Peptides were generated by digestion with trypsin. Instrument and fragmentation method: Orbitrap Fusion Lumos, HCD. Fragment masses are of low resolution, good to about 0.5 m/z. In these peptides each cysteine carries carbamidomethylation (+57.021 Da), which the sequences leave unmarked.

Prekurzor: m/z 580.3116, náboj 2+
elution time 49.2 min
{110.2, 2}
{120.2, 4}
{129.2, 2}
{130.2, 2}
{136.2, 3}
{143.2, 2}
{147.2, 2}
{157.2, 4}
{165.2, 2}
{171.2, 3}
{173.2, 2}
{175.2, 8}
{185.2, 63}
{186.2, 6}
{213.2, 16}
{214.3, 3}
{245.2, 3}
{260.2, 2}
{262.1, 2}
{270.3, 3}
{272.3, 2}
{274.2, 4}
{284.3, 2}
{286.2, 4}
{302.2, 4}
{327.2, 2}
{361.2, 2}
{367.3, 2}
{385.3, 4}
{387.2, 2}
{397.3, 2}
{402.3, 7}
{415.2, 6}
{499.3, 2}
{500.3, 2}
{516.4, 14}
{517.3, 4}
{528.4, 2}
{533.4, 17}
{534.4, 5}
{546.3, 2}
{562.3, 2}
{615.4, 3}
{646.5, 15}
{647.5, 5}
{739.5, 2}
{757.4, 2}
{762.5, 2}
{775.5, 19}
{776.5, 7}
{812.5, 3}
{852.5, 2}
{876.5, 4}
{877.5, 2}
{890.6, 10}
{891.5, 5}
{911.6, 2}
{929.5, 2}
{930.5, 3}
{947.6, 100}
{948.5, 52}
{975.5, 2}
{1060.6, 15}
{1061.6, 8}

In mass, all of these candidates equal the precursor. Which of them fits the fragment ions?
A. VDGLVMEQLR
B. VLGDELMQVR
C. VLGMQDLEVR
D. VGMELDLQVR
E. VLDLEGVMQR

The answer is B. Matched b and y ions by option: 6 for A, 12 for B, 9 for C, 5 for D and 5 for E.

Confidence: confident, 99%
Fragment matches: 157.2 y1-H2O, 175.2 y1, 185.2 a2, 213.2 b2, 270.3 b3, 274.2 y2, 367.3 b4-H2O, 402.3 y3, 516.4 y4-NH3, 517.3 y4-NH3 M+1, 533.4 y4, 534.4 y4 M+1, 646.5 y5, 647.5 y5 M+1, 757.4 y6-H2O, 775.5 y6, 776.5 y6 M+1, 890.6 y7, 891.5 y7 M+1, 929.5 y8-H2O, 930.5 y8-NH3, 947.6 y8, 948.5 y8 M+1, 1060.6 y9, 1061.6 y9 M+1